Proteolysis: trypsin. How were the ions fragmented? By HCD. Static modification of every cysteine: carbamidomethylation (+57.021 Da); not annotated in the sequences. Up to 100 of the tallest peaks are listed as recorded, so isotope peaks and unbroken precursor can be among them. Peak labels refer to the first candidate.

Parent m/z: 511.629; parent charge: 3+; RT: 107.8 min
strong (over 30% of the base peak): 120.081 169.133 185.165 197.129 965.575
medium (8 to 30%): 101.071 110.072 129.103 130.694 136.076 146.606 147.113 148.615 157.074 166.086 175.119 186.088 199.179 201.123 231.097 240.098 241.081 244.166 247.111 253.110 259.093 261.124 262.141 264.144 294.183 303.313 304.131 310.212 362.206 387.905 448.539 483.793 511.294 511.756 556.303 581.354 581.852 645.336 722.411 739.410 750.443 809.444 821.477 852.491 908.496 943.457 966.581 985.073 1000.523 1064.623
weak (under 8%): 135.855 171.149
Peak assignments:
ion	m/z
y1	147.11
y2	262.14
y6	739.41
y7	852.49
y8	965.58
y10++	581.35
y10+++	387.91
b2	259.09
b8	908.50
y1-H2O	129.10
b2-H2O	241.08
a2	231.10
int. IPV	310.21
Imm-H	110.07
y10++ isotope	581.85
y8 isotope	966.58
Proposed peptides:
1. EEIPVLLNHILDK (99%)
Elemental formula: C70H117N17O21 | Monoisotopic mass: 1531.8610 Da | Matched intensity: 29% | Bonds covered: 8 of 12 | Observed mass: 1531.865 Da | Residues the ladder does not order: P4-V5, H9-L11